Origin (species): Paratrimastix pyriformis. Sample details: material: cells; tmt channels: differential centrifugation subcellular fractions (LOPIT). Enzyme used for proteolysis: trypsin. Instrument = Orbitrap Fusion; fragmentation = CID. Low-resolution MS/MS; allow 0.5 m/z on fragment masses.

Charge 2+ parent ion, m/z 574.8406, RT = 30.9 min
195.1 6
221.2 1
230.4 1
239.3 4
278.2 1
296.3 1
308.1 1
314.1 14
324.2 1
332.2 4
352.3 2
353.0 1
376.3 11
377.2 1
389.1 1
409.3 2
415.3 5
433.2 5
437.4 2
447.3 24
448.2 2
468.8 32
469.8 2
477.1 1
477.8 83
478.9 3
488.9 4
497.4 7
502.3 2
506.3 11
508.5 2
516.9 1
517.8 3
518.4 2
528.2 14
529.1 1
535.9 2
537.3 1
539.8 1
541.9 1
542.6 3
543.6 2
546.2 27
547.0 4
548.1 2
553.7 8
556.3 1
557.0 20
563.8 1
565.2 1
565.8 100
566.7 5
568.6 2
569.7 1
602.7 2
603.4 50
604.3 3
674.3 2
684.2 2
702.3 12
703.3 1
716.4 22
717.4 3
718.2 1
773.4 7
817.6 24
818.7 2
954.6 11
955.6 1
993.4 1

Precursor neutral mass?
M = (m/z − 1.00728) × 2 = 1147.667 Da.

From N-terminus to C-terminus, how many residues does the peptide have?
Residues: 9.

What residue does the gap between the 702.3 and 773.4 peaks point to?
Here the gap is 71.1, a match for alanine (A) with its residue mass of 71.0.

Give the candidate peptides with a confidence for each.
HGHTIGVAK[TMT6plex], firm, 99%

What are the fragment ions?
195.1 b2; 314.1 b3-H2O; 332.2 b3; 376.3 y1; 377.2 y1 13C; 415.3 b4-H2O; 433.2 b4; 447.3 y2; 448.2 y2 13C; 468.8 y7-H2O^2; 477.8 y7^2; 497.4 y8-H2O^2; 506.3 y8^2; 528.2 b5-H2O; 529.1 b5-H2O 13C; 546.2 b5; 547.0 b5 13C; 565.8 precursor-H2O^2; 603.4 y4; 604.3 y4 13C; 702.3 b7; 703.3 b7 13C; 716.4 y5; 717.4 y5 13C; 773.4 b8; 817.6 y6; 818.7 y6 13C; 954.6 y7; 955.6 y7 13C

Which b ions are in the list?
b2, b3, b4, b5, b7 and b8.

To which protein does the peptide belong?
40S ribosomal protein S18 (PAPYR_10026, A0ABQ8U6V7), residues 198 to 206.

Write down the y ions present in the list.
y1, y2, y4, y5, y6, y7 and y8.

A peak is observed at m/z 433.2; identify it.
Assignment for m/z 433.2: b4, i.e. the first 4 residues (HGHT), charge 1+.